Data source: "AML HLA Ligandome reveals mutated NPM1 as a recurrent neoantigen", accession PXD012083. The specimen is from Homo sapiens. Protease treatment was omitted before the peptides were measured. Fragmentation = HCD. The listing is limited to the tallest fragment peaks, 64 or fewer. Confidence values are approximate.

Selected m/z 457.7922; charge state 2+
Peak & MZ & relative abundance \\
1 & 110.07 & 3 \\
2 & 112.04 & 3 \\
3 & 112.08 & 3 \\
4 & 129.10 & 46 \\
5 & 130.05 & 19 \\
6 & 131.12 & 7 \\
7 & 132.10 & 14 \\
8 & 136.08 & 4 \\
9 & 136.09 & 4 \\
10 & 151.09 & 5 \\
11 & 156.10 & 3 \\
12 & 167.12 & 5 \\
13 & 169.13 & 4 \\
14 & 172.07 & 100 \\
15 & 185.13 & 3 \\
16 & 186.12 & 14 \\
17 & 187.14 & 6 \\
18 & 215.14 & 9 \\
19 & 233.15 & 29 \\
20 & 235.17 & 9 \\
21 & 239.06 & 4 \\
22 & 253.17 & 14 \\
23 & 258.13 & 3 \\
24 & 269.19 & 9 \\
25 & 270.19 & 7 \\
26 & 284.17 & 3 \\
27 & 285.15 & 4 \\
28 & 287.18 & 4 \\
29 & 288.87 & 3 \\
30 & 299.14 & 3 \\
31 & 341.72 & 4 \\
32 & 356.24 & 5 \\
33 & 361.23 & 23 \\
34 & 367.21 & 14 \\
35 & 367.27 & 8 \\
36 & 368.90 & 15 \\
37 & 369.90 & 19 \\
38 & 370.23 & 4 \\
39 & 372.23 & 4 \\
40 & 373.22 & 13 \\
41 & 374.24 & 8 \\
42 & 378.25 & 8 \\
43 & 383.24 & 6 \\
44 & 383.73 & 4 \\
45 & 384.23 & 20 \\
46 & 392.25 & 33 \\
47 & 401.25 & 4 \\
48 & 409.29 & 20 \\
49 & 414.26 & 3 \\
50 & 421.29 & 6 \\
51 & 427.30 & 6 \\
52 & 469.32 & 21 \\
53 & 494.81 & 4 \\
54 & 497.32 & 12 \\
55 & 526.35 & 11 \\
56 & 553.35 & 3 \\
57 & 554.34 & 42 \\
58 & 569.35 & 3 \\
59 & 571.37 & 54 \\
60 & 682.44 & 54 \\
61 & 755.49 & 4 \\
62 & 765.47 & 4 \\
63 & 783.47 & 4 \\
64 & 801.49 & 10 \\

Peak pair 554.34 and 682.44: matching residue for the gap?
The distance between the peaks is 128.10, which fits the residue mass of lysine (K), 128.09.

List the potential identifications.
IRNIGKTL
Certainty: very high
Alternatives: none

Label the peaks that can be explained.
b6+ at 682.44, b5+ at 554.34, b7++ at 392.25, y2+ at 233.15, a4+ at 469.32, b3+ at 384.23, b3-NH3+ at 367.21, b2-NH3+ at 253.17, y1+ at 132.10, b4+ at 497.32, a5+ at 526.35, y7+ at 801.49, y2-H2O+ at 215.14, b2+ at 270.19, b7-H2O++ at 383.24, a3+ at 356.24, y7++ at 401.25, b7-NH3++ at 383.73, b6++ at 341.72, b7-H2O+ at 765.47, int. NIG at 285.15